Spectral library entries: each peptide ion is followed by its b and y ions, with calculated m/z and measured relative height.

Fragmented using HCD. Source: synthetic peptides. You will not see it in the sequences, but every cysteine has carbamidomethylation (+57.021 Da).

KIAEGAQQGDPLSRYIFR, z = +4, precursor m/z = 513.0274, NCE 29
175.1190[50] y1 | 242.1863[20] b2 | 285.6659[30] b6^2 | 313.2234[30] b3 | 322.1874[10] y2 | 349.6952[50] b7^2 | 351.2064[70] y8^3 | 413.7245[20] b8^2
421.2376[40] y6^2 | 442.2660[40] b4 | 451.2421[20] y11^3 | 477.7796[40] y7^2 | 499.2875[190] b5 | 526.3060[1000] y8^2 | 570.3246[270] b6 | 583.8195[90] y9^2
598.3348[10] y4 | 612.3302[650] y10^2 | 676.3595[490] y11^2 | 698.3832[100] b7 | 740.3888[30] y12^2

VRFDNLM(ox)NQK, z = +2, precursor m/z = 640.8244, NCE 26
147.1128[130] y1 | 256.1768[60] b2 | 275.1714[60] y2 | 373.2032[30] b6^2 | 389.2143[130] y3 | 446.7209[50] b7^2 | 503.7424[80] b8^2 | 518.2722[270] b4
536.2497[110] y4 | 567.7717[120] b9^2 | 591.2902[50] y9^2 | 632.3151[1000] b5 | 649.3338[50] y5 | 745.3992[280] b6 | 763.3767[160] y6 | 892.4346[350] b7
1006.4775[230] b8 | 1025.4720[140] y8 | 1134.5360[250] b9

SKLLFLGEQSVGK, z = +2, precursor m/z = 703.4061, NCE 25
204.1343[300] y2 | 216.1343[700] b2 | 329.2183[400] b3 | 390.2347[100] y4 | 442.3024[500] b4 | 589.3708[300] b5 | 702.4549[500] b6 | 704.3574[1000] y7
817.4414[600] y8 | 964.5098[800] y9 | 1077.5939[500] y10 | 1190.6780[500] y11 | 1202.6780[100] b11

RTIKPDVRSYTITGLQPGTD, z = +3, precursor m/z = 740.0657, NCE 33
134.0448[20] y1 | 235.0925[170] y2 | 292.1139[60] y3 | 371.2401[10] b3 | 389.1667[850] y4 | 483.7958[10] b8^2 | 499.3351[20] b4 | 517.2253[10] y5
659.3673[40] b11^2 | 711.4148[280] b6 | 715.9094[50] b12^2 | 766.4332[40] b13^2 | 794.9439[270] b14^2 | 851.4860[330] b15^2 | 915.5153[1000] b16^2 | 992.5524[40] b18^2

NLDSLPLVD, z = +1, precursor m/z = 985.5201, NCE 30
228.1343[480] b2 | 233.1132[180] y2 | 343.1612[130] b3 | 346.1973[50] y3 | 430.1932[290] b4 | 443.2500[1000] y4 | 543.2773[80] b5 | 556.3341[50] y5
640.3301[40] b6 | 753.4141[20] b7